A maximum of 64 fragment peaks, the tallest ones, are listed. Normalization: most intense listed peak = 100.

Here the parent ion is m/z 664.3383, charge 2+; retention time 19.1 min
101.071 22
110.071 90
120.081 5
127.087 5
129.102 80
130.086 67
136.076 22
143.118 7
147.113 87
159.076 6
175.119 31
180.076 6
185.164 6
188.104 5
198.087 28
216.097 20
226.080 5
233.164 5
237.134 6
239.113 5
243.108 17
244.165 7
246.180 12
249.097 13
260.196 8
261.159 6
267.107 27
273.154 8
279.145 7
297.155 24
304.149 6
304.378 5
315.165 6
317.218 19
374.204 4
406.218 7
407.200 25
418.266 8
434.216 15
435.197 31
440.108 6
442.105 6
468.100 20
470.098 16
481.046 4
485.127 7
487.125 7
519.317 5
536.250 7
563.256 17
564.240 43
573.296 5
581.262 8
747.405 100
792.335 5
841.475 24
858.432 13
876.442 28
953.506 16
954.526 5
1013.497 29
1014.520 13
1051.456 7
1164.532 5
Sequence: QSVHEPMTTGLK 99%
Calculated monoisotopic mass: 1326.6602 Da
Error: +1.4 ppm
Matched intensity: 72%
Cleavages seen: 9 of 11
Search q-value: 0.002
Peaks accounted for: a1 (101.071) | Imm-H (110.071) | y1-H2O (129.102) | y1-NH3 (130.086) | y1 (147.113) | TG internal (159.076) | a2 (188.104) | b2-H2O (198.087) | b2 (216.097) | VH internal (237.134) | HE-CO internal (239.113) | HE-H2O internal (249.097) | y2 (260.196) | HE internal (267.107) | b3-H2O (297.155) | b3 (315.165) | y3 (317.218) | y7^2 (374.204) | y4 (418.266) | b4-H2O (434.216) | b4-NH3 (435.197) | y5 (519.317) | b5-H2O (563.256) | b5-NH3 (564.240) | b5 (581.262) | y7 (747.405) | b7-NH3 (792.335) | y8-H2O (858.432) | y8 (876.442) | y9 (1013.497) | b10-NH3 (1051.456) | b11-NH3 (1164.532)

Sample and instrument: The sample is from Prorocentrum donghaiense. The protein sample was treated with trypsin for digestion. The fragmentation method was HCD, and the measurements were made on Q Exactive HF.